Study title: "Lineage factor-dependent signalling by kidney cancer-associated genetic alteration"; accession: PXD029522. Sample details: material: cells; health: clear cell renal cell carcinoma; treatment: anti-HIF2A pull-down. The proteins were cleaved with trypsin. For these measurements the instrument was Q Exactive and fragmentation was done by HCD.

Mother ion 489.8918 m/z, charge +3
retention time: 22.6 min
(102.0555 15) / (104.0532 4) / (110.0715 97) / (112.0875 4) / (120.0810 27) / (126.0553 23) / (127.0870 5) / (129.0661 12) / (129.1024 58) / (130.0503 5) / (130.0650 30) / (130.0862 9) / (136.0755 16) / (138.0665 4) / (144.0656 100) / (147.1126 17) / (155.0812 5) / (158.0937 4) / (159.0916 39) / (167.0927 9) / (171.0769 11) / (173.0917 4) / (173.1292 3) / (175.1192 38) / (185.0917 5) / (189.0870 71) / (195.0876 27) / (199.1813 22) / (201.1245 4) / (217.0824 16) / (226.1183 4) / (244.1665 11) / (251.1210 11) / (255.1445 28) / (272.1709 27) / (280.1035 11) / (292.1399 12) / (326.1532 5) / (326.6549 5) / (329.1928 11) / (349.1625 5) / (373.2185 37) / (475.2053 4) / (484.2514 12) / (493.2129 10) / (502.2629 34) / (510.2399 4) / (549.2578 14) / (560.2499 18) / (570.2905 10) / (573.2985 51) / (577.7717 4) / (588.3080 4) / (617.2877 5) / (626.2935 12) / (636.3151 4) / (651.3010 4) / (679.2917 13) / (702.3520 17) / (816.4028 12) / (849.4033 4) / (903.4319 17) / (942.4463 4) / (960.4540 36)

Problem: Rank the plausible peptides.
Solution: DTPGHGSGWAETPR [firm, 99%]

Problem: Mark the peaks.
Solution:
102.0555,Imm-E
110.0715,Imm-H
112.0875,Imm-R-17
127.0870,internal-PG-28
155.0812,internal-PG
158.0937,y1-17
159.0916,Imm-W
167.0927,internal-GH-28
175.1192,y1
189.0870,a2
195.0876,internal-GH
217.0824,b2
255.1445,y2-17
272.1709,y2
292.1399,internal-PGH
349.1625,internal-PGHG
373.2185,y3
484.2514,y4-18
493.2129,internal-PGHGSG
502.2629,y4
549.2578,y10(2+)
573.2985,y5
577.7717,y11(2+)
617.2877,y12-18(2+)
626.2935,y12(2+)
816.4028,y7
903.4319,y8
942.4463,y9-18
960.4540,y9

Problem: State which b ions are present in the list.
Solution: b2.

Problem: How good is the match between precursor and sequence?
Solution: theoretical_mz=489.8919; error=-0.2 ppm.

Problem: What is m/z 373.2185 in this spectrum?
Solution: Ion y3 is the peak at m/z 373.2185: the last 3 residues (TPR), charge 1+.